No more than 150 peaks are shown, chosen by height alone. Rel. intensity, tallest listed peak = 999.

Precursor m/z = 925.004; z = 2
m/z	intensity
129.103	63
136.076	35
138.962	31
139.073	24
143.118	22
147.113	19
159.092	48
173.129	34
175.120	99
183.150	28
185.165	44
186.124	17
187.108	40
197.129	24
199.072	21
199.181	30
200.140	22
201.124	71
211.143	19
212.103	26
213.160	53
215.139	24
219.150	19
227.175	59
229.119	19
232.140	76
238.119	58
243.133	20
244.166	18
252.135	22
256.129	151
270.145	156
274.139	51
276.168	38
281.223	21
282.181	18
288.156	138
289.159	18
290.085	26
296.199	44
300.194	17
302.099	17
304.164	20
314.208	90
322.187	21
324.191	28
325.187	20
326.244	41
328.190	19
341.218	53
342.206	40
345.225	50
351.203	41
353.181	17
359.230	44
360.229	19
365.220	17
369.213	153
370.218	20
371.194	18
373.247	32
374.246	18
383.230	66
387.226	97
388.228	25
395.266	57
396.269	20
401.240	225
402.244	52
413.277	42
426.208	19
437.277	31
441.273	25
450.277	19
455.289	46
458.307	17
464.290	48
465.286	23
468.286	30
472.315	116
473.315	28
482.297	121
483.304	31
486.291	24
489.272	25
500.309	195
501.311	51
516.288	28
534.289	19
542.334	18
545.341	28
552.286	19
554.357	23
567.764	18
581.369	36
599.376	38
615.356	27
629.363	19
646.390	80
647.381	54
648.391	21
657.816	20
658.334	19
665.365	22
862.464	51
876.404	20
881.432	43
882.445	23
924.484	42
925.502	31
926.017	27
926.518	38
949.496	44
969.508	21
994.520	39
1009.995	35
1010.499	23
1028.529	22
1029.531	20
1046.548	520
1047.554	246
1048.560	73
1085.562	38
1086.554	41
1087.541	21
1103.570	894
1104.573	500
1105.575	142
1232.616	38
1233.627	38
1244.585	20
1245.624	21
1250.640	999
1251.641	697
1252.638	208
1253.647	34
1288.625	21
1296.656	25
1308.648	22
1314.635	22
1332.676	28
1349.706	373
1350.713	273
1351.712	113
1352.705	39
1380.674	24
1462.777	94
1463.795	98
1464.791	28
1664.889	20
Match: VSSLLVFGPSSETSLLGR
Reliability: 90%
Elemental formula: C82H137N21O27
Monoisotopic mass: 1847.9993 Da
Matched intensity: 75%
Cleavages seen: 15 of 17
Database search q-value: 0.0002
Precursor neutral mass: 1847.993 Da
Stretches of unproven order: V1-S2, S11-E12
Peak labels: 173.129 is internal SL-CO, 175.120 is y1, 185.165 is internal LV-CO, 187.108 is b2, 199.181 is internal LL-CO, 201.124 is internal SL, 213.160 is internal LV, 227.175 is internal LL, 232.140 is y2, 256.129 is b3-H2O, 270.145 is internal SSL-H2O, 274.139 is b3, 288.156 is internal SSL, 289.159 is internal SSL+i, 296.199 is internal SLL-H2O, 304.164 is internal VFG, 314.208 is internal SLL, 326.244 is internal LLV, 345.225 is y3, 359.230 is a4, 360.229 is internal LVF, 369.213 is b4-H2O, 370.218 is b4-H2O+i, 387.226 is b4, 388.228 is b4+i, 401.240 is internal SSLL, 402.244 is internal SSLL+i, 413.277 is internal SLLV, 458.307 is y4, 472.315 is a5, 473.315 is internal LLVF, 482.297 is b5-H2O, 483.304 is b5-H2O+i, 500.309 is b5, 501.311 is b5+i, 545.341 is y5, 552.286 is y11^2, 581.369 is b6-H2O, 599.376 is b6, 629.363 is y6-NH3, 646.390 is y6, 862.464 is y8, 949.496 is y9, 1028.529 is y10-H2O, 1029.531 is y10-H2O+i, 1046.548 is y10, 1047.554 is y10+i, 1048.560 is y10+2i, 1085.562 is y11-H2O, 1103.570 is y11, 1104.573 is y11+i, 1105.575 is y11+2i, 1250.640 is y12, 1251.641 is y12+i, 1252.638 is y12+2i, 1253.647 is y12+3i, 1332.676 is y13-NH3, 1349.706 is y13, 1350.713 is y13+i, 1351.712 is y13+2i, 1352.705 is y13+3i

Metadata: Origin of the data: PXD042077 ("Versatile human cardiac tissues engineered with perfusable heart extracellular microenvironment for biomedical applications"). Species of origin: Sus scrofa domesticus. The sample: material: decellularized heart extracellular matrix hydrogel. The peptides result from digestion with trypsin. MS instrument: Q Exactive HF | fragmentation: HCD.